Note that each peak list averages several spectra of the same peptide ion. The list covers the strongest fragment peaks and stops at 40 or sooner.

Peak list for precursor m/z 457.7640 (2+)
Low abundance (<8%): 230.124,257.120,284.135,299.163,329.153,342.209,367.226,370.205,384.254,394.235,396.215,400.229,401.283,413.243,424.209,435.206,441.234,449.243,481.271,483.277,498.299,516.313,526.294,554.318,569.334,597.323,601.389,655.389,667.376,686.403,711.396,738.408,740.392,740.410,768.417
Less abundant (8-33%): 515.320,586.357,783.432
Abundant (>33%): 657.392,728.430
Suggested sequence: WAAANLLR (0.99)
Mods: none
Assignments: a2 230.124 | internal-AAN 257.120 | internal-ANL 299.163 | b3 329.153 | internal-AANL 370.205 | y3-NH3 384.254 | y3 401.283 | p-NH3++ 449.243 | y4-NH3 498.299 | y4 515.320 | y5-NH3 569.334 | y5 586.357 | y6 657.392 | y7-NH3 711.396 | y7 728.430 | b7 740.392

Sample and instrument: The specimen is from Zea mays. These are CID spectra.